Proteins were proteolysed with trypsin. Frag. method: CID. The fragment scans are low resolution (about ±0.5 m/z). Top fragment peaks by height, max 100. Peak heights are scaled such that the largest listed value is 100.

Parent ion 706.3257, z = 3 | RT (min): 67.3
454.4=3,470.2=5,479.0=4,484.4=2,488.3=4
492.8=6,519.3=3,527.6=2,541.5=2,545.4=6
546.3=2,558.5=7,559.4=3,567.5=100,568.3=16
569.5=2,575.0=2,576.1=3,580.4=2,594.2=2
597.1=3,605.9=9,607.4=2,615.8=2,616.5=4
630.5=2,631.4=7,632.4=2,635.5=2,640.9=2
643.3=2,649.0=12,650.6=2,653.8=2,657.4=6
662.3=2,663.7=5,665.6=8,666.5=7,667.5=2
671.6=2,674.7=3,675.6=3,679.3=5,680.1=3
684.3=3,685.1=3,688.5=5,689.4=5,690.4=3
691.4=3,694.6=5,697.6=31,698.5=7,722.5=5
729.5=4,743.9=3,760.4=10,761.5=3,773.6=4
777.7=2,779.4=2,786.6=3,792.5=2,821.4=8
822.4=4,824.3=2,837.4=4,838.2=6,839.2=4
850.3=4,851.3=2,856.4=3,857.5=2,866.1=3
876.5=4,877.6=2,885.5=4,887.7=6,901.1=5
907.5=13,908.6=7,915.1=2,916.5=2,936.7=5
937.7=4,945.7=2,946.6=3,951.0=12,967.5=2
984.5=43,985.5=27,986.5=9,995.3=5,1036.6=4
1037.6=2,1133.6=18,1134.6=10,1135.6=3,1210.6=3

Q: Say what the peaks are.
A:
y6	631.4
y7 +E	760.4
y8 +F	907.5
y9 +E	1036.6
y10 +P	1133.6
y10++	567.5
y11++ +Y	649.0
b7	821.4
b8 +Y	984.5
b10 +PE	1210.6
b10++	605.9
y6 13C	632.4
y7 13C	761.5
b7 13C	822.4
y8 13C	908.6
b8 13C	985.5
y9 13C	1037.6
y10 13C	1134.6

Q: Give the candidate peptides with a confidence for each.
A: VKGNC[Carbamidomethyl]DFYPEFENEAVAK - 0.99

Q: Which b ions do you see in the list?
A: b7, b8 and b10.